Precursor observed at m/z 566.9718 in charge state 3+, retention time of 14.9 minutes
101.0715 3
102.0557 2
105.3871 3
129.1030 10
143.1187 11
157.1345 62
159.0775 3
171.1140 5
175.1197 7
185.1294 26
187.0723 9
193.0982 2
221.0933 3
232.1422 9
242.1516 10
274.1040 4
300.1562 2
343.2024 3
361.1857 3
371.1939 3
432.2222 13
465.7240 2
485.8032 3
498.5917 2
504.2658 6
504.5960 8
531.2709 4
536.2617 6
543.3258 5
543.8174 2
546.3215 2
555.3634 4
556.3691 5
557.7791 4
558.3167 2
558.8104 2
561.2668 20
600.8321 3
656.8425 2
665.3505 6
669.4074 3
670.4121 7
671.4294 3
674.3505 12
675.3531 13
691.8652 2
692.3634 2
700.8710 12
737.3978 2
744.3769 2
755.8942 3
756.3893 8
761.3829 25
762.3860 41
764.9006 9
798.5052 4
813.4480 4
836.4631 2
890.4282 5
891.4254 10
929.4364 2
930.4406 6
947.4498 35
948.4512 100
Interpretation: AVQAEDDIQELRRR (90%)
Modifications: none
Formula: C69H119N25O25
Theoretical neutral mass: 1697.8809 Da
Organism: Acididesulfobacillus acetoxydans
Order not shown by the fragments: A1-V2, I8-R13
Peak annotations: 101.0715 immonium Q; 102.0557 immonium E; 143.1187 a2; 171.1140 b2; 175.1197 y1; 485.8032 y7++; 600.8321 y9++; 656.8425 y10-NH3++; 665.3505 y10++; 691.8652 y11-H2O++; 692.3634 y11-NH3++; 700.8710 y11++; 755.8942 y12-H2O++; 756.3893 y12-NH3++; 764.9006 y12++
Likely co-fragmented peptide: ALGESLEAEGR/2 at m/z 566.29, with 185.1294 b2; 232.1422 y2; 242.1516 b3; 361.1857 y3; 371.1939 b4; 432.2222 y4; 561.2668 y5; 674.3505 y6; 761.3829 y7; 890.4282 y8; 947.4498 y9

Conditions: The sample is from Acididesulfobacillus acetoxydans. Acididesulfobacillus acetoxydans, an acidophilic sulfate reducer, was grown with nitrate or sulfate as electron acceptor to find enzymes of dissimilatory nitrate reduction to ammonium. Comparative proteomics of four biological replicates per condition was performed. Conditions of this sample: strain: DSM 29876; material: cells; medium: anoxic basal medium with glycerol and yeast extract; time: mid-exponential phase; treatment: sulfate as electron acceptor (20 mM sulfate). Proteins were subjected to digestion with trypsin. Mass spectrometer: Orbitrap Exploris 480. Fragmentation method: HCD.